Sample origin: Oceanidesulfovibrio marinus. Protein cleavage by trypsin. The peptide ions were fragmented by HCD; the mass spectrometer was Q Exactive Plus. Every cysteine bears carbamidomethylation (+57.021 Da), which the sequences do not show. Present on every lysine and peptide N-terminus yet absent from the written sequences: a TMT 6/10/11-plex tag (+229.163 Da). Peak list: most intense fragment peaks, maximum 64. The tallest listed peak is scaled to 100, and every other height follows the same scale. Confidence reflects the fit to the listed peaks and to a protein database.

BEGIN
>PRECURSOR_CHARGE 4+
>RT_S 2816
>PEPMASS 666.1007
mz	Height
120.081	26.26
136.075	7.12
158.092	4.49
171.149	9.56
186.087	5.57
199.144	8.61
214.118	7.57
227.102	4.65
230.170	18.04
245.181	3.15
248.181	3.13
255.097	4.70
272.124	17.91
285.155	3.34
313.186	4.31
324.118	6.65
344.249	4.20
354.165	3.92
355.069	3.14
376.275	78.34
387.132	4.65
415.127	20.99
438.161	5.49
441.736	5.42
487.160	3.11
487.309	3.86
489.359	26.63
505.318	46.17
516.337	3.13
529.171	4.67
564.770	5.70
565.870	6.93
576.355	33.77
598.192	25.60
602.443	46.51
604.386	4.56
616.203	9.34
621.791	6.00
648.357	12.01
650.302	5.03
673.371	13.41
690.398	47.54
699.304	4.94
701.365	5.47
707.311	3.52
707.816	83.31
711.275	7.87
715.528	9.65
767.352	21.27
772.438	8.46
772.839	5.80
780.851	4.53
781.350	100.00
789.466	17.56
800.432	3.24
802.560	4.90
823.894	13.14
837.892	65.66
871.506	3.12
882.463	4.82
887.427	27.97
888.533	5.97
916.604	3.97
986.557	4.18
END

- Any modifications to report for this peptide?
  No, nothing to report.

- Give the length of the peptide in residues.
  Its length is 20 residues.

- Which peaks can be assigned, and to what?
  376.275: y1+ +K; 505.318: y2+ +E; 576.355: y3+ +A; 690.398: y4+ +N; 789.466: y5+ +V; 888.533: y6+ +V; 648.357: b4+; 882.463: b6+ +PH; 441.736: b6++; 564.770: b8++ +MD; 621.791: b9++ +N; 650.302: b10++ +G; 707.816: b11++ +D; 781.350: b12++ +F; 837.892: b13++ +I; 887.427: b14++ +V; 487.309: y2-H2O+; 673.371: y4-NH3+; 772.438: y5-NH3+; 871.506: y6-NH3+; 699.304: b11-NH3++; 772.839: b12-NH3++; 158.092: NA-CO internal; 171.149: VV-CO internal; 186.087: NA internal; 199.144: VV internal; 214.118: VN internal; 285.155: VNA internal; 313.186: VVN internal; 120.081: imm. F; 230.170: intact tag

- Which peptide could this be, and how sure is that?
  1. AEFAPHMDNGDFIVVVNAEK [99%]

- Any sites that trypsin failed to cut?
  None were missed.

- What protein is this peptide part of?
  Large ribosomal subunit protein uL13 (rplM, A0A6P1ZMX9), residues 42 to 61.

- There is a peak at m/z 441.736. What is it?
  The annotation at m/z 441.736 is b6++, which stands for the first 6 residues (AEFAPH), charge 2+.